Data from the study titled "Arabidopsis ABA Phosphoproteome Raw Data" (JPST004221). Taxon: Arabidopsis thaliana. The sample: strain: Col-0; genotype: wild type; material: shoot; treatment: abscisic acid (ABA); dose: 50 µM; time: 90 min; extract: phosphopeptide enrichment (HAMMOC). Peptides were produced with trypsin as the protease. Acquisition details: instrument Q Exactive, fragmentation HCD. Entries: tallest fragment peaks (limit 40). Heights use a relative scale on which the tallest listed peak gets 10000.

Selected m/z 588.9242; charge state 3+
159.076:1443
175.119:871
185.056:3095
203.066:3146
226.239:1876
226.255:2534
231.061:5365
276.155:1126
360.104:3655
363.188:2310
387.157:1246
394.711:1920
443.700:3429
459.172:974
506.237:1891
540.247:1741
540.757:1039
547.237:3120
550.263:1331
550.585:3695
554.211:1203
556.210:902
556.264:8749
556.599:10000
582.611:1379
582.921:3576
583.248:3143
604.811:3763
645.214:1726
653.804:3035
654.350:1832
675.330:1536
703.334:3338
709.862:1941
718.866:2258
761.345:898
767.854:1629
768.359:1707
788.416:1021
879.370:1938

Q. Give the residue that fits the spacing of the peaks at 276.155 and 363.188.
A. The difference is 87.033, which corresponds to serine (S), residue mass 87.032.

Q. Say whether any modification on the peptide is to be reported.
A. Yes, report phosphorylation on S10.

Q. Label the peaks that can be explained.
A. 203.066 = a2 | 231.061 = b2 | 276.155 = y2 | 360.104 = b3 | 363.188 = y3 | 387.157 = y6(2+) | 394.711 = y7-H3PO4(2+) | 443.700 = y7(2+) | 459.172 = b4 | 547.237 = y5-H3PO4 | 550.585 = y13(3+) | 556.264 = prec-H3PO4(3+) | 556.599 = prec-H3PO4(3+) iso1 | 582.921 = prec-H2O(3+) | 583.248 = prec-NH3(3+) | 604.811 = y10-H3PO4(2+) | 645.214 = y5 | 653.804 = y10(2+) | 654.350 = y11-H3PO4(2+) | 675.330 = y6-H3PO4 | 703.334 = y11(2+) | 718.866 = y12-H3PO4(2+) | 767.854 = y12(2+) | 768.359 = y12(2+) iso1 | 788.416 = y7-H3PO4 | 879.370 = b7

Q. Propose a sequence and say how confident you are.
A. DDEVKYELKS[+79.9663]DSEK
Confidence: 85%
Could also be: DDEVKYELKSDS[+79.9663]EK [15%]